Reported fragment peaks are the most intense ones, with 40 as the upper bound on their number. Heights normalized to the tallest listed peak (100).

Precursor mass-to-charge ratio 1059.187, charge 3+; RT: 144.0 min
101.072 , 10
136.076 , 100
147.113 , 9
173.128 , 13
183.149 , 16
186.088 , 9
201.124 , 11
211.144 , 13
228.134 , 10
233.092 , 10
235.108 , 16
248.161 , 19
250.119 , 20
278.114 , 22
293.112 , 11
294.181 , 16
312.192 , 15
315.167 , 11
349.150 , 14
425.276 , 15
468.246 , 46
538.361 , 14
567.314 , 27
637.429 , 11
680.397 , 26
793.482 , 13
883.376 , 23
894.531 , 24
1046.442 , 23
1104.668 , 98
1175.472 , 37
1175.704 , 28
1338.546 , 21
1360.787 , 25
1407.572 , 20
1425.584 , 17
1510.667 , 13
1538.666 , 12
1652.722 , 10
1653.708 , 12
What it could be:
  DFADRFMYEYSINYGQAPLTLLVGYTK	near certain, 99%
Formula: C148H215N33O43S
Calculated mass: 3174.5372 Da
Protein match: Vitamin D-binding protein (GC, Q3MHN5)
Precursor neutral mass: 3174.539 Da
Ions assigned: 147.113 y1 | 248.161 y2 | 468.246 y4 | 567.314 y5 | 680.397 y6 | 793.482 y7 | 894.531 y8 | 1104.668 y10 | 1175.704 y11 | 1360.787 y13 | 883.376 b7 | 1046.442 b8 | 1338.546 b10 | 1425.584 b11 | 1538.666 b12 | 1407.572 b11-H2O | 235.108 a2 | 1510.667 a12 | 173.128 internal SI-CO | 183.149 internal PL-CO | 186.088 internal GQ | 201.124 internal SI | 211.144 internal PL | 228.134 internal IN | 250.119 internal NY-CO | 278.114 internal NY | 293.112 internal YE | 294.181 internal PLT-H2O | 312.192 internal PLT | 315.167 internal SIN | 349.150 internal YGQ | 425.276 internal PLTL | 538.361 internal PLTLL | 637.429 internal PLTLLV | 101.072 immonium Q | 136.076 immonium Y

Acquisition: The study covers Homo sapiens and Mus musculus. Conditions of this sample: material: exosomes from cell culture supernatant; extract: sequential ultracentrifugation, tryptic digest. Peptides were produced with trypsin as the protease. These are HCD spectra.